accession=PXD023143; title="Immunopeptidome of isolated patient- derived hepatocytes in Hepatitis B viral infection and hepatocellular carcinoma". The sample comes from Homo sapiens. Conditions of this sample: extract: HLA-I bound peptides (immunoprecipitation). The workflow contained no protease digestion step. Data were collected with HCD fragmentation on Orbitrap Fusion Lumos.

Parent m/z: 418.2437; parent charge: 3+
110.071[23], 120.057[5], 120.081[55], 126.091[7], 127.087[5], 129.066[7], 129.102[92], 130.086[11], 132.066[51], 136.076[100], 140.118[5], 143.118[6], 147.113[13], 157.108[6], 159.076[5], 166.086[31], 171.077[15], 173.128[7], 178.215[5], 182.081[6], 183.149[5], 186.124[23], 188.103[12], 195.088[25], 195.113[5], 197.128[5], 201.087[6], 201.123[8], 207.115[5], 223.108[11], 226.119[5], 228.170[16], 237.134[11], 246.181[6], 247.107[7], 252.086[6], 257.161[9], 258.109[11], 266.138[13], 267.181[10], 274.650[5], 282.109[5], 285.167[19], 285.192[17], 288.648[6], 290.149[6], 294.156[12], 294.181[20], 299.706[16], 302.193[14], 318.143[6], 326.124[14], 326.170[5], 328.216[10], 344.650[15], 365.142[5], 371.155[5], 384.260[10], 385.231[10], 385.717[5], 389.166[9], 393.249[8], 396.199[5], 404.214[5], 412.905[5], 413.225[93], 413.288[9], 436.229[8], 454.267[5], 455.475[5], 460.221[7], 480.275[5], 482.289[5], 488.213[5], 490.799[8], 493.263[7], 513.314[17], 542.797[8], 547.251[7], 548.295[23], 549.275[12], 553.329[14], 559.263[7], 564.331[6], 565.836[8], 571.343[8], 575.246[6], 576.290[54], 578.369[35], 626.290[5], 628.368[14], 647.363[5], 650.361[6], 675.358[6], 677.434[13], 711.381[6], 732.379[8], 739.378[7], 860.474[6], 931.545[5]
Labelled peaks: imm. F 120.081 | imm. Y 136.076 | y1 166.086 | y3 2+ 197.128 | b3 2+ 207.115 | b2 285.167 | internal VGK 285.192 | b4 2+ 288.648 | y2 294.181 | internal VGKV 384.260 | a3 385.231 | y3 393.249 | b3-NH3 396.199 | b3 413.225 | internal GKVK 413.288 | b8 2+ 480.275 | a4 548.295 | b4-NH3 559.263 | b4 576.290 | y5 578.369 | a5 647.363 | b5 675.358 | y6 677.434 | b6 732.379 | b7 860.474
Match: RQQYVGKVKF (99%)
PTMs: none
Theoretical neutral mass: 1251.7088 Da
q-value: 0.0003
Taxon: Homo sapiens